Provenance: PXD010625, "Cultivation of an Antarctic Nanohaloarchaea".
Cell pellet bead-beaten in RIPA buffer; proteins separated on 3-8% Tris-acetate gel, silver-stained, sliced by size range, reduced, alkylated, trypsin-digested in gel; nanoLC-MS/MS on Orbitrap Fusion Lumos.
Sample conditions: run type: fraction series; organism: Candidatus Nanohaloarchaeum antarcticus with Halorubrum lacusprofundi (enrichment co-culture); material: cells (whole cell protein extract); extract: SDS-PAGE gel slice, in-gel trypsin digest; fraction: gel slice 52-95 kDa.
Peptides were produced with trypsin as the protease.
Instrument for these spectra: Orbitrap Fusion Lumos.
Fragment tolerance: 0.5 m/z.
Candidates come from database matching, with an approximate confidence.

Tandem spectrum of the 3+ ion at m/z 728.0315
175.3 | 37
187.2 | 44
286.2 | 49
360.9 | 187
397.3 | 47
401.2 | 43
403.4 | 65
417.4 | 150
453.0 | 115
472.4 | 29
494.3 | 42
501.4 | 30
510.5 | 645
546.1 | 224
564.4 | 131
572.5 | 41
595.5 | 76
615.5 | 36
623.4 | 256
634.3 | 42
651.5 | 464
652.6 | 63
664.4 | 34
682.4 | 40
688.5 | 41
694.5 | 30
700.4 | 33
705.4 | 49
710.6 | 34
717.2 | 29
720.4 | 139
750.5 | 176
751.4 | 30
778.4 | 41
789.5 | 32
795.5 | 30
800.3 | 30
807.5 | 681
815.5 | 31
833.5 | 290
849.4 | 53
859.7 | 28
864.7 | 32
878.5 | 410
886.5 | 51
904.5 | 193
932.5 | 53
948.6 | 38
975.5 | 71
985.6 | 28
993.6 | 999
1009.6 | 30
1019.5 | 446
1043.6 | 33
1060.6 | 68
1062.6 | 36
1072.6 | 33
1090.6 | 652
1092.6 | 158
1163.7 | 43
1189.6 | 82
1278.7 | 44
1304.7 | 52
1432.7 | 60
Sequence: LAH(+57.02)DEPLADAVDAGVSFIER 45%; LAHD(+57.02)EPLADAVDAGVSFIER 25%; another sequence or form 30%
Same sequence; the site is what is uncertain.
Matched peaks under the best match:
175.3 | 37 (y1)
187.2 | 44 (?)
286.2 | 49 (y2-H2O)
360.9 | 187 (b6++)
397.3 | 47 (?)
401.2 | 43 (?)
403.4 | 65 (?)
417.4 | 150 (y3 or b7++)
453.0 | 115 (b8++)
472.4 | 29 (?)
494.3 | 42 (b4)
501.4 | 30 (?)
510.5 | 645 (b9++)
546.1 | 224 (b10++)
564.4 | 131 (y4)
572.5 | 41 (?)
595.5 | 76 (b11++)
615.5 | 36 (?)
623.4 | 256 (b5)
634.3 | 42 (y5-NH3)
651.5 | 464 (y5)
652.6 | 63 (y5 iso1)
664.4 | 34 (?)
682.4 | 40 (?)
688.5 | 41 (b13++)
694.5 | 30 (?)
700.4 | 33 (?)
705.4 | 49 (?)
710.6 | 34 (?)
717.2 | 29 (?)
720.4 | 139 (b6)
750.5 | 176 (y6)
751.4 | 30 (y6 iso1)
778.4 | 41 (?)
789.5 | 32 (y7-H2O)
795.5 | 30 (?)
800.3 | 30 (?)
807.5 | 681 (y7)
815.5 | 31 (b7-H2O)
833.5 | 290 (b7)
849.4 | 53 (?)
859.7 | 28 (?)
864.7 | 32 (?)
878.5 | 410 (y8)
886.5 | 51 (b8-H2O)
904.5 | 193 (b8)
932.5 | 53 (?)
948.6 | 38 (?)
975.5 | 71 (y9-H2O)
985.6 | 28 (?)
993.6 | 999 (y9)
1009.6 | 30 (?)
1019.5 | 446 (b9)
1043.6 | 33 (?)
1060.6 | 68 (?)
1062.6 | 36 (?)
1072.6 | 33 (b10-H2O)
1090.6 | 652 (b10)
1092.6 | 158 (y10)
1163.7 | 43 (y11)
1189.6 | 82 (b11)
1278.7 | 44 (y12)
1304.7 | 52 (b12)
1432.7 | 60 (b14)